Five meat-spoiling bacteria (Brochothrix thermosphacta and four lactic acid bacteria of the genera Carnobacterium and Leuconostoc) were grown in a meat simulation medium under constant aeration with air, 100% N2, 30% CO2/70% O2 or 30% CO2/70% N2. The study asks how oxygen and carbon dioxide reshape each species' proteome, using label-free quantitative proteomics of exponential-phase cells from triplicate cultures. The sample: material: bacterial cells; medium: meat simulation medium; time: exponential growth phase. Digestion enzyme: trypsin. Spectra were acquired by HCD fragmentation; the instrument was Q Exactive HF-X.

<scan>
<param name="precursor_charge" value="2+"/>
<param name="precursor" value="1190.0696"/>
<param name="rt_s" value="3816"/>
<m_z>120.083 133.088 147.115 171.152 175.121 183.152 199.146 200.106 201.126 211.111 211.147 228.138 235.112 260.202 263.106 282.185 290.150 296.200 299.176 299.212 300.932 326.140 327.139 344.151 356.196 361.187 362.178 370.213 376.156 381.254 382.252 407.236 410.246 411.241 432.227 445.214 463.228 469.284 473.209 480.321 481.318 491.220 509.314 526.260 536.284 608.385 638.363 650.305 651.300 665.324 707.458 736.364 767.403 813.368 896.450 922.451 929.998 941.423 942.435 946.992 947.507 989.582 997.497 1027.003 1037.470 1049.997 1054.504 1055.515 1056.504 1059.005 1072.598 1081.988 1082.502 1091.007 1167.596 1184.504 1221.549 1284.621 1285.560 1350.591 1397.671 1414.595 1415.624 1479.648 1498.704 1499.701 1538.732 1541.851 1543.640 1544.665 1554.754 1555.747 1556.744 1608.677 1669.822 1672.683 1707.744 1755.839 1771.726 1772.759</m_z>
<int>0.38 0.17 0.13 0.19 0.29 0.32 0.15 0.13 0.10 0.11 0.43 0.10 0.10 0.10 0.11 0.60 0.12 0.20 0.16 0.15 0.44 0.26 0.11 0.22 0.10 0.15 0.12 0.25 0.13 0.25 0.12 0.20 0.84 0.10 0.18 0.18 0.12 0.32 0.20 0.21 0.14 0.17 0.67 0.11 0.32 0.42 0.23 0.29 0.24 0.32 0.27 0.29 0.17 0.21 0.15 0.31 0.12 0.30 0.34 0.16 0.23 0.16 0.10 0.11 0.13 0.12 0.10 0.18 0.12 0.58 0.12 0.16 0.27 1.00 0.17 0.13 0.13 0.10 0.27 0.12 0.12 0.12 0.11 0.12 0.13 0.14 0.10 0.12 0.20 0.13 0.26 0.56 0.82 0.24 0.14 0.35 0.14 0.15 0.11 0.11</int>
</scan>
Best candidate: VVPLAQVEEETM(+15.99)DWAEEM(+15.99)LK, very likely
Modifications: oxidation on M12 and oxidation on M18
Theoretical neutral mass: 2378.1022 Da
Mass error: +9.4 ppm
Explained intensity: 43%
Protein match: 1,4-dihydroxy-2-naphthoyl-CoA synthase (menB, A0A1D2LP08)
Protein positions: 192-211
Precursor neutral mass: 2378.125 Da
Order taken from the database: L4-A5
Peak labels:
| m/z | ion |
|---|---|
| 147.115 | y1 |
| 260.202 | y2 |
| 407.236 | y3 |
| 536.284 | y4 |
| 665.324 | y5 |
| 736.364 | y6 |
| 922.451 | y7 |
| 1037.470 | y8 |
| 1184.504 | y9 |
| 1285.560 | y10 |
| 1414.595 | y11 |
| 1543.640 | y12 |
| 1672.683 | y13 |
| 1771.726 | y14 |
| 1091.007 | y18^2+ |
| 199.146 | b2 |
| 296.200 | b3 |
| 480.321 | b5 |
| 608.385 | b6 |
| 707.458 | b7 |
| 1479.648 | y12-CH4SO |
| 941.423 | y15-H2O^2+ |
| 1059.005 | y18-CH4SO^2+ |
| 1081.988 | y18-H2O^2+ |
| 1082.502 | y18-NH3^2+ |
| 947.507 | b9-H2O |
| 171.152 | a2 |
| 282.185 | int PLA |
| 299.176 | int AQV |
| 381.254 | int VPLA |
| 410.246 | int PLAQ |
| 509.314 | int PLAQV |
Likely co-fragmented peptide: EVDFMSIGTNDLIQYSMAADR, 2+, precursor 1188.56. Ions: y1 175.121, y2 290.150, b3 344.151, y3 361.187, y4 432.227, b4 491.220, y7 813.368, y9 1054.504, y10 1167.596